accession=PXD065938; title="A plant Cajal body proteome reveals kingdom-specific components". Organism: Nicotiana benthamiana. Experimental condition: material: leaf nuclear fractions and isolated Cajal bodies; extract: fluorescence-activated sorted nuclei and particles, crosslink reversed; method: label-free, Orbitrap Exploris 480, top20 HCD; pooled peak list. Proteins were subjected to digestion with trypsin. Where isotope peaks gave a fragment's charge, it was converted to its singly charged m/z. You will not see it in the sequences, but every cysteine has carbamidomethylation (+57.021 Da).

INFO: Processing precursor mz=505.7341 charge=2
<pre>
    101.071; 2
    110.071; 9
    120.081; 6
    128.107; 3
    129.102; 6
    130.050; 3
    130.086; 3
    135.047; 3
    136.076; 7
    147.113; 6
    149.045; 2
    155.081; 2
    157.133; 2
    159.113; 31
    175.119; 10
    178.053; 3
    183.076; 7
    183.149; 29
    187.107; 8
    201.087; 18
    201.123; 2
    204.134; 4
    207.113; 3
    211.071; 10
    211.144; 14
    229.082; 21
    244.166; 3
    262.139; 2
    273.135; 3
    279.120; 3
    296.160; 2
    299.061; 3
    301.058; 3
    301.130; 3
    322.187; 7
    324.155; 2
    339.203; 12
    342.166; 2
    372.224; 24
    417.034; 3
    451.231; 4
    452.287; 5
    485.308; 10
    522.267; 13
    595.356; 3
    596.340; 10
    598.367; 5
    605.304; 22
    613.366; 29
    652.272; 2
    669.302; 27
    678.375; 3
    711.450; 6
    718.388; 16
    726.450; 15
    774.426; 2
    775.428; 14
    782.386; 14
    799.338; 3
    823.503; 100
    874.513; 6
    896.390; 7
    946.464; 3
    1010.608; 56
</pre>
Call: (ac)-DAIM(ox)AEFR
Reliability: 65%
Observed mass: 1009.454 Da
Peak identities:
175.119 y1 +R
322.187 y2 +F
451.231 y3 +E
522.267 y4 +A
669.302 y5 +M(ox)
782.386 y6 +I
229.082 b2 +(ac)-DA
342.166 b3 +I
605.304 y5-CH4SO
652.272 y5-NH3
718.388 y6-CH4SO
211.071 b2-H2O
324.155 b3-H2O
130.050 a1
201.087 a2
120.081 Imm-F